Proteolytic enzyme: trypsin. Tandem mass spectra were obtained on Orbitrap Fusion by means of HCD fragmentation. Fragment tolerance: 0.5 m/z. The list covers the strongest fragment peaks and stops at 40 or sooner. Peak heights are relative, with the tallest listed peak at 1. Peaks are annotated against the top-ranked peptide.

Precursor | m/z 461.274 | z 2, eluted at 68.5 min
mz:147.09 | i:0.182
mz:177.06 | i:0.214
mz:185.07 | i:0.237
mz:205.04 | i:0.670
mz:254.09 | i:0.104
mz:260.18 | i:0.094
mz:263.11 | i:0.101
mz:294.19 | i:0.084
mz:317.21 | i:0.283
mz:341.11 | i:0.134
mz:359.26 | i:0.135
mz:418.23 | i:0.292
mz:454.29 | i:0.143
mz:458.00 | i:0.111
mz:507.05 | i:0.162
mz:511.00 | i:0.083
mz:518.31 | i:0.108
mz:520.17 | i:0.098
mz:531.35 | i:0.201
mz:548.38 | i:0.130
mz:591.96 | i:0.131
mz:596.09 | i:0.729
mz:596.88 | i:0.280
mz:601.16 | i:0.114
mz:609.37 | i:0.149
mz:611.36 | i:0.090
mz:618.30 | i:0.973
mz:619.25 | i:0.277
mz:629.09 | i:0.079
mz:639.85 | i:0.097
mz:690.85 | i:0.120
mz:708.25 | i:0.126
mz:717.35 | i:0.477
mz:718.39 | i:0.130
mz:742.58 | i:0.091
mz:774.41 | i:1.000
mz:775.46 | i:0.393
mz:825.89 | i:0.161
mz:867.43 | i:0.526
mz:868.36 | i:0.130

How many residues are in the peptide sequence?
A total of 9 residues.

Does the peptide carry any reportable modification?
None to report.

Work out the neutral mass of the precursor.
920.533 Da [(m/z − 1.00728) × 2].

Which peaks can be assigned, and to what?
  147.09 y1
  177.06 a2
  205.04 b2
  260.18 y2
  317.21 y3
  359.26 y7 2+
  418.23 y4
  531.35 y5
  618.30 y6
  619.25 y6 isotope
  717.35 y7
  718.39 y7 isotope
  774.41 y8

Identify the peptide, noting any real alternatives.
{"FGVSLTGLK": "99%"}

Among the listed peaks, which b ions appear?
b2.

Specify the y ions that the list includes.
y1, y2, y3, y4, y5, y6, y7 and y8.

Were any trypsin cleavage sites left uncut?
No missed cleavages.